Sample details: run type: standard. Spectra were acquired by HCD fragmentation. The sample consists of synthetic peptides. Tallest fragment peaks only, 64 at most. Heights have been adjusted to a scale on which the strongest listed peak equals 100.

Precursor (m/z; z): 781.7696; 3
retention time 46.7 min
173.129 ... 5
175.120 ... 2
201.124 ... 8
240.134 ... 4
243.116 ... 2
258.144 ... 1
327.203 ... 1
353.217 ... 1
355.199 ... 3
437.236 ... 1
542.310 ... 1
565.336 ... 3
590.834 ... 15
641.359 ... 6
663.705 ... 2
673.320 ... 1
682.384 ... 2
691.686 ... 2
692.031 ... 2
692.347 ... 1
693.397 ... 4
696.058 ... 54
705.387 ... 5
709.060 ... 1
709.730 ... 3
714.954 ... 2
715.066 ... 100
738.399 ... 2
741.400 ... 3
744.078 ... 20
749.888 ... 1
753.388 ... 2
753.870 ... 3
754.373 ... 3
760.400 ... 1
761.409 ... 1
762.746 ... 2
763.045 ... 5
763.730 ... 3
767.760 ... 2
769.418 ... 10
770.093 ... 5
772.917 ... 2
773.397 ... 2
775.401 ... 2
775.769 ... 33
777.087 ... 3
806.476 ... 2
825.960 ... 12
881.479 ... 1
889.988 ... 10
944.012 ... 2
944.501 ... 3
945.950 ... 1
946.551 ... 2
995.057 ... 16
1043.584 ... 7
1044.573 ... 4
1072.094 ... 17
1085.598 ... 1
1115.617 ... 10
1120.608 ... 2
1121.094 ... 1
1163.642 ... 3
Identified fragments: y18 3+ = 715.066, y17 3+ = 696.058, precursor-H2O 3+ = 775.769, y19 3+ = 744.078, y18 2+ = 1072.094, y16 2+ = 995.057, y9 2+ = 590.834, y13 2+ = 825.960, y12 2+ = 769.418, y19 2+ = 1115.617, y14 2+ = 889.988, b2 = 201.124, y17 2+ = 1043.584, y10 2+ = 641.359, y11 2+ = 705.387, a2 = 173.129, b3-H2O = 240.134, b7 = 693.397, b6 = 565.336, b4 = 355.199, b11 = 1163.642, y1 = 175.120, b8 = 806.476, y14-NH3 2+ = 881.479, y8 2+ = 542.310, y6 2+ = 437.236, a4 = 327.203, b3 = 258.144
First choice: LSGPPLQLQQTPPLQLRWDR, probability 99%
Modifications: none
Chemical formula: C106H171N31O29
Monoisotopic mass: 2342.2859 Da
Error: +0.5 ppm
Intensity explained: 82%
Bond coverage: 13 of 19
Residues whose order the peaks leave open: P5-L6, P13-L14, Q15-D19